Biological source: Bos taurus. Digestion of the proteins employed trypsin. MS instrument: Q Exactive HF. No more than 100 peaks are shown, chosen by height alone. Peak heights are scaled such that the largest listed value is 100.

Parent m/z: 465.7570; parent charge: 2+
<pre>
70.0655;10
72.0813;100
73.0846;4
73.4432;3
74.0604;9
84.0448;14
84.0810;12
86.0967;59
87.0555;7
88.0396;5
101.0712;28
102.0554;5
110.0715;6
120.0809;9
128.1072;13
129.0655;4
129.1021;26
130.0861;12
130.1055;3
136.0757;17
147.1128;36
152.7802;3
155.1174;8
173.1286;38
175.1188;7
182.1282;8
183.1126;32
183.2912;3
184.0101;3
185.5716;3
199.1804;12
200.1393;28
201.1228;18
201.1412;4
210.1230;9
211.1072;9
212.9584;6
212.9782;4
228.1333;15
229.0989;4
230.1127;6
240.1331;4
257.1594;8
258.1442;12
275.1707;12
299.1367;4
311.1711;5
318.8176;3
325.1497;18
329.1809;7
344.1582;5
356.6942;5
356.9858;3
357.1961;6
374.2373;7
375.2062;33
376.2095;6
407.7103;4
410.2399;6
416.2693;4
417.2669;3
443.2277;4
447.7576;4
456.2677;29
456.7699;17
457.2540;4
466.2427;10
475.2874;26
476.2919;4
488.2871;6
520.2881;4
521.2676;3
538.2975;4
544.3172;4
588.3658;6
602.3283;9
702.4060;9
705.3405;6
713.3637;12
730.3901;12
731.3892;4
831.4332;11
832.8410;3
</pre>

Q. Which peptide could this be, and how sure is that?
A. VTQNLPMK
Estimated probability: 99%
Other possibilities: none

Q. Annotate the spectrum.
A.
m/z 147.1128: y1
m/z 375.2062: y3
m/z 488.2871: y4
m/z 602.3283: y5
m/z 730.3901: y6
m/z 831.4332: y7
m/z 201.1228: b2
m/z 329.1809: b3
m/z 443.2277: b4
m/z 129.1021: y1-H2O
m/z 130.0861: y1-NH3
m/z 357.1961: y3-H2O
m/z 713.3637: y6-NH3
m/z 407.7103: y7-NH3++
m/z 183.1126: b2-H2O
m/z 311.1711: b3-H2O
m/z 538.2975: b5-H2O
m/z 173.1286: a2
m/z 200.1393: int. NL-CO
m/z 228.1333: int. NL
m/z 229.0989: int. PM
m/z 230.1127: int. TQ
m/z 344.1582: int. TQN
m/z 70.0655: imm. P
m/z 72.0813: imm. V
m/z 74.0604: imm. T
m/z 84.0448: imm. Q-NH3
m/z 84.0810: imm. K-NH3
m/z 86.0967: imm. L/I
m/z 87.0555: imm. N
m/z 101.0712: imm. Q
m/z 73.0846: imm. V 13C
m/z 130.1055: y1-H2O 13C
m/z 201.1412: int. NL-CO 13C
m/z 376.2095: y3 13C
m/z 731.3892: y6 13C